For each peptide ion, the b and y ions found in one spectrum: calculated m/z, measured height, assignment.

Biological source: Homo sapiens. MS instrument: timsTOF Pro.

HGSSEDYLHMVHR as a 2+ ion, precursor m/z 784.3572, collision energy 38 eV
• 312.178[64] y2
• 411.246[53] y3
• 498.194[31] b5
• 542.287[64] y4
• 613.221[69] b6
• 679.346[99] y5
• 776.285[92] b7
• 792.430[91] y6
• 889.369[14] b8
• 1026.427[100] b9
• 1430.648[53] y12

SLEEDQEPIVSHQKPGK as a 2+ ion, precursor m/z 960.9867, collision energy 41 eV
• 301.187[100] y3
• 429.282[25] y4
• 557.341[36] y5
• 574.235[27] b5
• 694.399[36] y6
• 702.294[28] b6
• 781.432[47] y7
• 831.337[31] b7
• 928.389[26] b8
• 1090.637[27] y10

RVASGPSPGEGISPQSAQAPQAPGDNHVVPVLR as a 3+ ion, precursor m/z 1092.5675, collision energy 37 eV
• 327.214[41] b3
• 467.285[100] y8++
• 484.324[46] y4
• 554.791[36] b12++
• 583.393[36] y5
• 601.836[26] y11++
• 655.352[11] b7
• 749.910[94] y14++
• 789.897[31] b17++
• 889.445[54] b19++
• 1037.519[9] b22++
• 1084.564[8] y21++
• 1114.556[8] b24++
• 1195.607[36] b13
• 1202.664[9] y11

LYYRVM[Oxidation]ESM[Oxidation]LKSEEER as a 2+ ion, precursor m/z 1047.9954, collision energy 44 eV
• 777.374[60] y6
• 842.423[71] b6
• 971.466[77] b7
• 1124.525[17] y9
• 1253.568[51] y10
• 1318.617[100] b10

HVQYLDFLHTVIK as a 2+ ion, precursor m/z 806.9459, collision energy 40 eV
• 237.135[100] b2
• 260.197[52] y2
• 359.265[11] y3
• 365.193[75] b3
• 460.313[87] y4
• 528.257[71] b4
• 597.372[52] y5
• 641.341[72] b5
• 710.456[16] y6
• 756.367[50] b6
• 857.524[47] y7
• 903.436[43] b7
• 972.551[12] y8
• 1016.520[52] b8
• 1085.635[38] y9
• 1248.699[64] y10
• 1353.695[20] b11
• 1376.757[56] y11
• 1475.826[21] y12

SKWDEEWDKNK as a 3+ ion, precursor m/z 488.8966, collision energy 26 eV
• 216.134[20] b2
• 261.156[71] y2
• 389.251[61] y3
• 402.214[50] b3
• 410.203[45] y6++
• 474.725[57] y7++
• 504.278[55] y4
• 517.241[20] b4
• 532.238[50] y8++
• 602.767[26] b9++
• 625.278[90] y9++
• 646.283[21] b5
• 659.789[66] b10++
• 690.357[92] y5
• 775.326[100] b6
• 819.400[56] y6
• 948.442[23] y7
• 1063.469[28] y8
• 1249.548[10] y9